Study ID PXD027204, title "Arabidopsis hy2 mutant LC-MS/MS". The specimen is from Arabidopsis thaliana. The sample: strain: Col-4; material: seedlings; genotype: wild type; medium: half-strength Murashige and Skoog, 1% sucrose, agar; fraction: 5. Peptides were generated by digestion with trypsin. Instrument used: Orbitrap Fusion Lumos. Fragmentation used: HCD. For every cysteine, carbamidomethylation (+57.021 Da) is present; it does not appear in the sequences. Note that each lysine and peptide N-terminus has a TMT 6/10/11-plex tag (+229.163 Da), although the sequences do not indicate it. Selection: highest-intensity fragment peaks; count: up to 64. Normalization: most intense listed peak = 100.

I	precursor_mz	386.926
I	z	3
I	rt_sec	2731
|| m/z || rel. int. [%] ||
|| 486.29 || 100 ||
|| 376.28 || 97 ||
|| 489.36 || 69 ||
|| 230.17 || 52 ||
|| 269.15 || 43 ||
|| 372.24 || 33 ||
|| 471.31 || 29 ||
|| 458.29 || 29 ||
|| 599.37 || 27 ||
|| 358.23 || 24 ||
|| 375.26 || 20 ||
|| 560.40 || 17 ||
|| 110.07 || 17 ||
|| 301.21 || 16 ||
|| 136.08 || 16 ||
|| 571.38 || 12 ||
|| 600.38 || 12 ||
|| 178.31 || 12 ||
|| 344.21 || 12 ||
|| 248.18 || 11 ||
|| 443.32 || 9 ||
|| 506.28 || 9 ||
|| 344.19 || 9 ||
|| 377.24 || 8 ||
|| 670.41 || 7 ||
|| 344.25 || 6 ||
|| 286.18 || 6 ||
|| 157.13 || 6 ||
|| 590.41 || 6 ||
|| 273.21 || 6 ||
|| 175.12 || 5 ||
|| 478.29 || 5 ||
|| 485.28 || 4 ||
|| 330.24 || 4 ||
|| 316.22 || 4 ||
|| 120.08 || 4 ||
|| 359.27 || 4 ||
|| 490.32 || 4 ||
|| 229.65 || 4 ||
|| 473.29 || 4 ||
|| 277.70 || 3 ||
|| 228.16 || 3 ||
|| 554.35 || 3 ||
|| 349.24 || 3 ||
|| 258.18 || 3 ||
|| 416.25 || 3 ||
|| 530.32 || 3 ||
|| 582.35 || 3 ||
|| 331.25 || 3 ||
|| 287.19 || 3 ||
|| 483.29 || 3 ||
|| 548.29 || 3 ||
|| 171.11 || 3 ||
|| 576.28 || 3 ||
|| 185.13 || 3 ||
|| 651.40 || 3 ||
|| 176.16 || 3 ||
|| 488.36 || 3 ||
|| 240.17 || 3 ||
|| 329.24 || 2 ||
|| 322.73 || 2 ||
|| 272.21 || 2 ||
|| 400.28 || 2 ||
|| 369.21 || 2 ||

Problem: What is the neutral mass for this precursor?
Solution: Computed: 1157.756 Da. Method: (m/z − 1.00728) × 3.

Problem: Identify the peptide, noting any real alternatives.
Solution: AGQLALK
Conf.: near certain, 98%

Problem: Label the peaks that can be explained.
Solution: 157.13 -> int. LA-CO, 185.13 -> int. LA, 230.17 -> cleaved tag, 273.21 -> a_1, 301.21 -> b_1, 358.23 -> b_2, 376.28 -> y_1, 458.29 -> a_3, 486.29 -> b_3, 489.36 -> y_2, 560.40 -> y_3, 571.38 -> a_4, 582.35 -> b_4-NH3, 599.37 -> b_4, 670.41 -> b_5

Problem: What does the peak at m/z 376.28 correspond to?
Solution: m/z 376.28 is identified as y_1, representing the last residue (K), charge 1+.